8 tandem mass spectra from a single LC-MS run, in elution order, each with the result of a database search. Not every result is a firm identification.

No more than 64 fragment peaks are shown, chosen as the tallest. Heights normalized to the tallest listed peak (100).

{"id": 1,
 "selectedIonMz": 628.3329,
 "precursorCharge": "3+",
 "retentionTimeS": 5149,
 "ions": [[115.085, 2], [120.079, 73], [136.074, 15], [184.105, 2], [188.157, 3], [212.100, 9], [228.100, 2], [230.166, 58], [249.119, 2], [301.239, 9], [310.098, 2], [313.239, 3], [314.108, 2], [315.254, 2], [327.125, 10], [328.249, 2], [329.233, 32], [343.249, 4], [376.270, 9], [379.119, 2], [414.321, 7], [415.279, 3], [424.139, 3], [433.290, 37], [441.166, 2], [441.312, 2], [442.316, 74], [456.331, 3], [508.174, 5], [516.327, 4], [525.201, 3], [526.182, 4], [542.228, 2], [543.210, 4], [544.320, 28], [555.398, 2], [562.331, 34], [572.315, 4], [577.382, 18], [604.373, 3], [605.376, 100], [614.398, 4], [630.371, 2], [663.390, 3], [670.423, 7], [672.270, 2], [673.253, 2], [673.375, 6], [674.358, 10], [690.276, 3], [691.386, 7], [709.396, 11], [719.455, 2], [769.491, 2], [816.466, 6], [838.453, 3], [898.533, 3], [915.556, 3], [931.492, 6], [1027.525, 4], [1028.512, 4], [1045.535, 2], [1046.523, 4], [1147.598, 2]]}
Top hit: no reliable match

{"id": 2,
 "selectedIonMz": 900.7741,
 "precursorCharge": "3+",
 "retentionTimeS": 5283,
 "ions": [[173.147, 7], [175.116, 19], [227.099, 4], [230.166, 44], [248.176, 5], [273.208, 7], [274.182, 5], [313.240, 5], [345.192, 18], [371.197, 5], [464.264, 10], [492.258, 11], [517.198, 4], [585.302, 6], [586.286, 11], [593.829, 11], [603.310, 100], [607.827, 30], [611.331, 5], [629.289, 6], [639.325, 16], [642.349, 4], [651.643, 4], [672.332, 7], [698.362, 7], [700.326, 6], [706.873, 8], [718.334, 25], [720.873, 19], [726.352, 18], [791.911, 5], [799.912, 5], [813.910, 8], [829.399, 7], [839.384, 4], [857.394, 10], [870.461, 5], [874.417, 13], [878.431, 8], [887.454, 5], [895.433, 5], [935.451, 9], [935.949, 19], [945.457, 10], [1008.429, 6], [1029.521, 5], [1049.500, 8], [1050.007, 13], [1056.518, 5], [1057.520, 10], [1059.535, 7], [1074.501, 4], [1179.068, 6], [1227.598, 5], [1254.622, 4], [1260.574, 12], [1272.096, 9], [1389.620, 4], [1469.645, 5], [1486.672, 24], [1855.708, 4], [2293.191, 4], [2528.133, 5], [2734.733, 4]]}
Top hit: [TMT6plex]-DFFSMK[TMT6plex]PEWENLN[Deamidated]QSNVR
P(correct): 99%
Other possibilities: none
Annotated peaks: y1 175.116 | internal PE 227.099 | cleaved tag 230.166 | y2 274.182 | b1 345.192 | y3-NH3 371.197 | a2 464.264 | b2 492.258 | y5-H2O 585.302 | y5-NH3 586.286 | y5 603.310 | b6^2 607.827 | a3 611.331 | b3 639.325 | a4 698.362 | y6-H2O 700.326 | y6 718.334 | b8^2 720.873 | b4 726.352 | b9^2 813.910 | a5 829.399 | b5-H2O 839.384 | b5 857.394 | b10^2 878.431 | b11^2 935.451 | b11^2 isotope 935.949 | y8 945.457 | b13^2 1049.500 | b13^2 isotope 1050.007 | y9 1074.501 | y10 1260.574 | y11 1389.620 | y12-NH3 1469.645 | y12 1486.672

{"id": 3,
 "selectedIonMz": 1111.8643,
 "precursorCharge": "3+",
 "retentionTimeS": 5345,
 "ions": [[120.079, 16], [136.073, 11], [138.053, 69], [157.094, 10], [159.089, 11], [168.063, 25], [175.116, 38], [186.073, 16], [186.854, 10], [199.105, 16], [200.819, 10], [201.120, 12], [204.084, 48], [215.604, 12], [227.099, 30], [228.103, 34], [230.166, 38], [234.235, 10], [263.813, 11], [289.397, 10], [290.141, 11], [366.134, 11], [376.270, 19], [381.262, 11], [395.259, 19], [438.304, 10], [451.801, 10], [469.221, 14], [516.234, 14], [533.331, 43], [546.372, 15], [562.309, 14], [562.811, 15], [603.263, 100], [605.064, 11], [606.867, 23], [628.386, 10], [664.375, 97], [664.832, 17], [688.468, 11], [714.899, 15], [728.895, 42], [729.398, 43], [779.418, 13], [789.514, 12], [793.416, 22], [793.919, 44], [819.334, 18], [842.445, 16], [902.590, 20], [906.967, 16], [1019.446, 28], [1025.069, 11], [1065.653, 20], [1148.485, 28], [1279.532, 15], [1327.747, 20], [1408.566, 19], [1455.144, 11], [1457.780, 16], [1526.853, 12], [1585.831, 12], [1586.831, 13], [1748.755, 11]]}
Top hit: [TMT6plex]-K[TMT6plex]TTLYFDEEPELEMESLTDSPEDR isolated at M+1
P(correct): 99%
Other possibilities: none
Annotated peaks: F immonium 120.079 | Y immonium 136.073 | y1 175.116 | internal EP-CO 199.105 | internal SL 201.120 | internal EP 227.099 | cleaved tag 230.166 | y2 290.141 | b3^2 395.259 | b4^2 451.801 | internal EPEL 469.221 | y4 516.234 | b5^2 533.331 | y5 603.263 | b6^2 606.867 | b7^2 664.375 | b2 688.468 | b8^2 728.895 | b8^2 isotope 729.398 | b3 789.514 | b9^2 793.416 | b9^2 isotope 793.919 | y7 819.334 | b4 902.590 | y9 1019.446 | b5 1065.653 | y10 1148.485 | y11 1279.532 | b7 1327.747 | y12 1408.566 | b9 1585.831 | b9 isotope 1586.831

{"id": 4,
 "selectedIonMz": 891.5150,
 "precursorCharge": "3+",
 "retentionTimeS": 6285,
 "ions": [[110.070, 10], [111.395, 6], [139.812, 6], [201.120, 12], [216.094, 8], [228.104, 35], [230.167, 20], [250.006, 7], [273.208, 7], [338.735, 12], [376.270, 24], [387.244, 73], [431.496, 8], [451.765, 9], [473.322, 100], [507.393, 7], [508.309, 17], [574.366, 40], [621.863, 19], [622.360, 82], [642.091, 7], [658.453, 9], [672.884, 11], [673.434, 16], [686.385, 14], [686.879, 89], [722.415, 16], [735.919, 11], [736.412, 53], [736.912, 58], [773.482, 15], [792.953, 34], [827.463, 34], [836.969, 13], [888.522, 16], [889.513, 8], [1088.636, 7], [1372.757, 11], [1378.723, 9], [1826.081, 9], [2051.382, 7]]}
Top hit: [TMT6plex]-AK[TMT6plex]N[Deamidated]EILDEVISLSQVTPK[TMT6plex]
P(correct): 99%
Other possibilities: none
Annotated peaks: internal IS 201.120 | internal SQ 216.094 | cleaved tag 230.167 | a1 273.208 | y1 376.270 | b3^2 387.244 | b4^2 451.765 | y2 473.322 | b5^2 508.309 | y3 574.366 | b7^2 622.360 | b2 658.453 | y4 673.434 | b8^2 686.879 | b9^2 736.412 | b9^2 isotope 736.912 | b3 773.482 | b10^2 792.953 | b11-H2O^2 827.463 | y6 888.522 | y8 1088.636 | b8 1372.757

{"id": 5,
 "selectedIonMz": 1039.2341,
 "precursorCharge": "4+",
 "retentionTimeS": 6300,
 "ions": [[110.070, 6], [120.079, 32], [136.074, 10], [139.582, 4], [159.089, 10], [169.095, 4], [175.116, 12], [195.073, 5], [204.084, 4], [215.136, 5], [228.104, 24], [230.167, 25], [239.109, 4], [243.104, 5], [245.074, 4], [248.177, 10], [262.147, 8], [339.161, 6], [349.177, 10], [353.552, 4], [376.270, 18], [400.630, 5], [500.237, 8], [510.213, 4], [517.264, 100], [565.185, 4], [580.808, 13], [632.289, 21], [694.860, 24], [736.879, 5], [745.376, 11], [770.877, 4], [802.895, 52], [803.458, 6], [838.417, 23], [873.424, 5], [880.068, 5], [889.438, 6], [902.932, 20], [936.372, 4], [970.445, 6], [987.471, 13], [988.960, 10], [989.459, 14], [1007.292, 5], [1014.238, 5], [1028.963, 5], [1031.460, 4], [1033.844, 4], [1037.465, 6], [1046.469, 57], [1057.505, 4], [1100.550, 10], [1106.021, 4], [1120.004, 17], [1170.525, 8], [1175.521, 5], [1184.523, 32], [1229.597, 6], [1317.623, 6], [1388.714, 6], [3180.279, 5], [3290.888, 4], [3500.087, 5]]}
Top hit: [TMT6plex]-GFLRAPSSDLDTDAEGDDFELLDQSELNQLDPASSR isolated at M+1
P(correct): 95%
Other possibilities: none
Annotated peaks: F immonium 120.079 | internal AP 169.095 | y1 175.116 | cleaved tag 230.167 | internal NQ 243.104 | y2 262.147 | y3 349.177 | y5-NH3 500.237 | y5 517.264 | b9^2 580.808 | y6 632.289 | b11^2 694.860 | y7 745.376 | b13^2 802.895 | b14^2 838.417 | y8 873.424 | b15^2 902.932 | y9-NH3 970.445 | y9 987.471 | b17^2 988.960 | b17^2 isotope 989.459 | b18-H2O^2 1037.465 | b18^2 1046.469 | y10 1100.550 | b19^2 1120.004 | b20-H2O^2 1175.521 | b20^2 1184.523 | y11 1229.597 | b11 1388.714

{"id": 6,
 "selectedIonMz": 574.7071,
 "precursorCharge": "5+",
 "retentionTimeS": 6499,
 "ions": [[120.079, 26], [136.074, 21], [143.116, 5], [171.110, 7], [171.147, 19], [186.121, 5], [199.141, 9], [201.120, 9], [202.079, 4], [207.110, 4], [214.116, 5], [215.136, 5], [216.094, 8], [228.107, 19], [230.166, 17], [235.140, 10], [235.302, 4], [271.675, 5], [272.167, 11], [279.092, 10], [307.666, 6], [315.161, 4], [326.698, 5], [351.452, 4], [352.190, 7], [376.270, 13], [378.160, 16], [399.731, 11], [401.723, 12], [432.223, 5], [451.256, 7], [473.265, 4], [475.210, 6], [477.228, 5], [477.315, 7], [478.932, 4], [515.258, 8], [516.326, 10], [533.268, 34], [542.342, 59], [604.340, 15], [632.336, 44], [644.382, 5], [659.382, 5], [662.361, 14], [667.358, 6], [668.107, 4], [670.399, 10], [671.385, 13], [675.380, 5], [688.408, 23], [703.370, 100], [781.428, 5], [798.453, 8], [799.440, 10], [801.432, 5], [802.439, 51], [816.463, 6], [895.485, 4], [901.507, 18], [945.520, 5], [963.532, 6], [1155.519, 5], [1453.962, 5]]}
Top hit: [TMT6plex]-DSTVAVVVYDITNVNSFQQT[Dehydrated]TK[TMT6plex]
P(correct): 85%
Other possibilities: none of these (15%)
Annotated peaks: F immonium 120.079 | Y immonium 136.074 | internal VA-CO 143.116 | internal VA 171.110 | internal VV-CO 171.147 | internal NV-CO 186.121 | internal VV 199.141 | internal TV 201.120 | internal NS 202.079 | internal NV 214.116 | internal IT 215.136 | internal TN 216.094 | cleaved tag 230.166 | y3-H2O^2 271.675 | y3-NH3^2 272.167 | internal YD 279.092 | internal TNV 315.161 | y1 376.270 | internal VYD 378.160 | y5-H2O^2 399.731 | b2 432.223 | y6-H2O^2 473.265 | internal VVYD 477.228 | y2 477.315 | b3-H2O 515.258 | b3 533.268 | y3-H2O 542.342 | a4 604.340 | b4 632.336 | y4-H2O 670.399 | y4-NH3 671.385 | a5 675.380 | y4 688.408 | b5 703.370 | y5-H2O 798.453 | y5-NH3 799.440 | b6 802.439 | y5 816.463 | b7 901.507 | y6-H2O 945.520 | y6 963.532

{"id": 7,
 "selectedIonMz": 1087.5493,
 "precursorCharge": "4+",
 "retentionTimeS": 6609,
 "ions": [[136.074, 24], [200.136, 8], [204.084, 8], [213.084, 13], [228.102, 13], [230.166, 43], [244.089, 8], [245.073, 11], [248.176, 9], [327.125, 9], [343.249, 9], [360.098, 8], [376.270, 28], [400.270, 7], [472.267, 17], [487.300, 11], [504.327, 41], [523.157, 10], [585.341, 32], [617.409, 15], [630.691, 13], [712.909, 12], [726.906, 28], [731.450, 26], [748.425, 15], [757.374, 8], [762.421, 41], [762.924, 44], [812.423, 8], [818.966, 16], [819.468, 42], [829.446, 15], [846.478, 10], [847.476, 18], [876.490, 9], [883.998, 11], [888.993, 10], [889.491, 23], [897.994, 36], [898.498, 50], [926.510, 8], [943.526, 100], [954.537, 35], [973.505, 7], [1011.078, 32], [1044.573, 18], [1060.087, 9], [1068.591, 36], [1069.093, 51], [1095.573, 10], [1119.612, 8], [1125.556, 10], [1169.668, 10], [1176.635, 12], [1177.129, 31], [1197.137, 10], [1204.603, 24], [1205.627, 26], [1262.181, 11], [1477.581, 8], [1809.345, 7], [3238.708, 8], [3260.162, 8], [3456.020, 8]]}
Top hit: [TMT6plex]-LGPGEEK[TMT6plex]PWAIGTLLDTN[Deamidated]GLYDEDVC[Carbamidomethyl]TPDNLQK[TMT6plex]
P(correct): 90%
Other possibilities: none
Annotated peaks: Y immonium 136.074 | internal PD 213.084 | cleaved tag 230.166 | internal DE 245.073 | internal PDN 327.125 | b1 343.249 | internal DED 360.098 | y1 376.270 | b2 400.270 | y6^2 472.267 | y2-NH3 487.300 | y2 504.327 | internal YDED 523.157 | b7^2 585.341 | y3 617.409 | b9^2 726.906 | y4 731.450 | b10^2 762.421 | b10^2 isotope 762.924 | b6 812.423 | b11^2 818.966 | y5-NH3 829.446 | y5 846.478 | b12^2 847.476 | b13-H2O^2 888.993 | b13-NH3^2 889.491 | b13^2 897.994 | b13^2 isotope 898.498 | y6 943.526 | b14^2 954.537 | b15^2 1011.078 | y7 1044.573 | b16-NH3^2 1060.087 | b16^2 1068.591 | b16^2 isotope 1069.093 | b7 1169.668 | b18^2 1176.635 | b18^2 isotope 1177.129 | y8 1204.603

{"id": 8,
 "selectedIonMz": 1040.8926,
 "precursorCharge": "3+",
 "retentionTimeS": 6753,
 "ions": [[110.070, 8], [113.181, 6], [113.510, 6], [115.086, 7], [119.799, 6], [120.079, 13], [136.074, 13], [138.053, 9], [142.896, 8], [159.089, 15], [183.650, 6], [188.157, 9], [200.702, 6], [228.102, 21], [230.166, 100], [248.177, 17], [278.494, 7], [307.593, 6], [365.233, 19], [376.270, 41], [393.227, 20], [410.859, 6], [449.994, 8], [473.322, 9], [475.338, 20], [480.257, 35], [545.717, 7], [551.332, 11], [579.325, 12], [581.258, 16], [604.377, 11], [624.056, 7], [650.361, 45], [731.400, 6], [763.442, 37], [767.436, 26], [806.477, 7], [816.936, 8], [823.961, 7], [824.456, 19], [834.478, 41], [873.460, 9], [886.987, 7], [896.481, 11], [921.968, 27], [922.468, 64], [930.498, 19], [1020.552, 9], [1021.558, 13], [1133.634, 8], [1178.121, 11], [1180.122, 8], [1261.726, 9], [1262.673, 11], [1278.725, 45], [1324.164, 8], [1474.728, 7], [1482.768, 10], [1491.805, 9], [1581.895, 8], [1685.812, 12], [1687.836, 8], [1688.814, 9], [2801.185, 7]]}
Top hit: [TMT6plex]-YSVALAWLEPDRPN[Deamidated]GVILEYEVK[TMT6plex]
P(correct): 90%
Other possibilities: none
Annotated peaks: Y immonium 136.074 | W immonium 159.089 | cleaved tag 230.166 | a1 365.233 | y1 376.270 | b1 393.227 | y2 475.338 | b2 480.257 | a3 551.332 | b3 579.325 | internal PDRPN[Deamidated] 581.258 | y3 604.377 | b4 650.361 | b5 763.442 | y4 767.436 | y12^2 823.961 | b6 834.478 | y5 896.481 | b14^2 921.968 | b7 1020.552 | b8 1133.634 | y20-H2O^2 1262.673 | y9 1278.725

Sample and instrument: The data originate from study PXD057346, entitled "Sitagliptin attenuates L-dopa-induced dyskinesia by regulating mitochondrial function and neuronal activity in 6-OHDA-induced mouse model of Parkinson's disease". The sample was obtained from Mus musculus. The sample: run type: fraction series; material: striatum; mixed conditions: vehicle + L-dopa and sitagliptin + L-dopa; fraction: fraction 07. The digest was prepared with trypsin. Measured on Orbitrap Exploris 240 (HCD).